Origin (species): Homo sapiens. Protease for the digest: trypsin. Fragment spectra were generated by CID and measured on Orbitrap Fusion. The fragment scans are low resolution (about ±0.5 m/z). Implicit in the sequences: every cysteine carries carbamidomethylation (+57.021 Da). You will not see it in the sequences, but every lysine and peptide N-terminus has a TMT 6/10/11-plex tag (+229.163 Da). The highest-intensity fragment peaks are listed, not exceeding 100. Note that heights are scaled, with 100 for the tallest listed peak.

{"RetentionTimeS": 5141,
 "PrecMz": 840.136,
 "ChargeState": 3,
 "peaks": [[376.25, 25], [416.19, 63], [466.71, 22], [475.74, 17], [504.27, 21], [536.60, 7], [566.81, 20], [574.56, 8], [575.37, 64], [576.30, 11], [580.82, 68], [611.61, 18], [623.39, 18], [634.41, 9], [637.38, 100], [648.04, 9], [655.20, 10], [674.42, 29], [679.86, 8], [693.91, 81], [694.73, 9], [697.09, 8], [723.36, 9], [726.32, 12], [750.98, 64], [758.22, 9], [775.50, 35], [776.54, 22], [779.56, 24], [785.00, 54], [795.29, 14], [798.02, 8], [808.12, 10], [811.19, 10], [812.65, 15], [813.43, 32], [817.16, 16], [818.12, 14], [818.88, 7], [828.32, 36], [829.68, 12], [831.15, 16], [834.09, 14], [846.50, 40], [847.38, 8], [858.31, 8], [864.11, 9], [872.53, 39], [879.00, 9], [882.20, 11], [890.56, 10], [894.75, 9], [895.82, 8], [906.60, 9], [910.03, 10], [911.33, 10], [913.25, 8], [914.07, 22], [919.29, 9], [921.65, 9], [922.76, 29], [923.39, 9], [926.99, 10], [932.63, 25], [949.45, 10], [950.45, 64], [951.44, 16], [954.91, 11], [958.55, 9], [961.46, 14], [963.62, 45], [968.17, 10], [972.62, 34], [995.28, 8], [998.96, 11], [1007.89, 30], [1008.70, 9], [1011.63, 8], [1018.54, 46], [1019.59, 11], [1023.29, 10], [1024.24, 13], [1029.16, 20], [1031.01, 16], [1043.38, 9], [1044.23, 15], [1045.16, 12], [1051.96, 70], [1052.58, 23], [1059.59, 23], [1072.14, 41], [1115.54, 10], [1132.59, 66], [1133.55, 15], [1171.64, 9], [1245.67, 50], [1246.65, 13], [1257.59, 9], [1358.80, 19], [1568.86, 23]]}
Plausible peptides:
- ADPAAASHPLLLNGDATVAQK, very high, 99%
Chemical formula: C105[13C]8H186N28[15N]2O34; Intensity explained: 68%; Cleavages seen: 17 of 20; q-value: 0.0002; Source protein: Interferon-induced GTP-binding protein Mx1 (MX1, P20591); Residues whose order the peaks leave open: A1-D2, P3-A4, P9-L10
Peak assignments: 637.38 is b11^2, 693.91 is b12^2, 1051.96 is y19^2, 580.82 is b10^2, 1132.59 is y9, 950.45 is b8, 575.37 is y3, 750.98 is b13^2, 416.19 is b2, 785.00 is y13^2, 1245.67 is y10, 1018.54 is y8, 963.62 is b18-H2O^2, 1072.14 is b20^2, 846.50 is y6, 872.53 is b16^2, 775.50 is y5, 972.62 is b18^2, 813.43 is b7, 674.42 is y4, 932.63 is y16^2, 376.25 is y1, 779.56 is b14^2, 1568.86 is y13, 914.07 is b17-H2O^2, 776.54 is y5 13C, 504.27 is y2, 566.81 is y9^2, 1358.80 is y11, 623.39 is y10^2, 475.74 is b8^2, 951.44 is b8 13C, 1133.55 is y9 13C, 961.46 is y7, 1246.65 is y10 13C, 726.32 is b6, 998.96 is b19-H2O^2, 1019.59 is y8 13C, 576.30 is y3 13C, 1115.54 is y9-NH3, 968.17 is y17^2, 679.86 is y11^2, 847.38 is y6 13C